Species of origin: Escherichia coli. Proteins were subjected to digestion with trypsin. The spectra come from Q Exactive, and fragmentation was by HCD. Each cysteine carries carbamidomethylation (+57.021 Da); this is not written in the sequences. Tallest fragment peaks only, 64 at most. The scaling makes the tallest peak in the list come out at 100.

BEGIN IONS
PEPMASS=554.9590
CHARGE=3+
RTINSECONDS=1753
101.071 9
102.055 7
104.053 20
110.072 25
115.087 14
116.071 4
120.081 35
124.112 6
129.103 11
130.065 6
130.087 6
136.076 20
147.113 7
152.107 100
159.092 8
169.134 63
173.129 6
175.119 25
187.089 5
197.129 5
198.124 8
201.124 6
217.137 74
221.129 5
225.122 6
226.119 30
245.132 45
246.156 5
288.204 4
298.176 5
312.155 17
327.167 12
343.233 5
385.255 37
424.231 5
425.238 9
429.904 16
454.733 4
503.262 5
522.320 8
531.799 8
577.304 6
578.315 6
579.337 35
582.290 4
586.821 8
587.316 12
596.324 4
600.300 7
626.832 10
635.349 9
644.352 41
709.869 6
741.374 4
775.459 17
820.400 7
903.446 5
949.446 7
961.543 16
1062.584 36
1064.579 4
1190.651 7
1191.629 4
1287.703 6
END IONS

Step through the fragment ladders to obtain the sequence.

For precursor m/z 554.9590 and charge 3+: neutral mass 1661.855 Da.

y series, C-terminal residue first, counted from water plus a proton (19.018):
y1 175.119: +156.101 = R
y2 288.204: +113.085 = L/I
y3 385.255: +97.051 = P
y4 522.320: +137.065 = H
y5 579.337: +57.017 = G
y? 775.459: +196.122 = possibly P + V (order not shown)
y? 961.543: +186.084 = W
y? 1062.584: +101.041 = T
y? 1190.651: +128.067 = Q
y? 1287.703: +97.052 = P
Taking the last y ion from MH+ leaves 375.16 = an open gap

Reading, N- to C-terminus: [375.16]PQTW[196.122]GHPLR (unresolved stretches are given as masses). L stands for leucine or isoleucine, which have the same mass.

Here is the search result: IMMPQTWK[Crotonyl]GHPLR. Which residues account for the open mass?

375.16 Da is IMM, whose residues add up to 375.165.
196.122 Da is K[Crotonyl], whose residues add up to 196.121.
Total: 1661.853 Da calculated, 1661.855 Da from the precursor.

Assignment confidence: 99%
Peak assignments: immonium Q = 101.071, immonium M = 104.053, immonium H = 110.072, immonium W = 159.092, y1 = 175.119, int. PQ-CO = 198.124, a2 = 217.137, int. PQ = 226.119, b2 = 245.132, y2 = 288.204, int. PQT = 327.167, y3 = 385.255, y10+++ = 429.904, y4 = 522.320, y8++ = 531.799, y5 = 579.337, y9-H2O++ = 586.821, y9-NH3++ = 587.316, y10-H2O++ = 635.349, y10++ = 644.352, y11++ = 709.869, y6 = 775.459, y7 = 961.543, y8 = 1062.584, y9 = 1190.651, y10 = 1287.703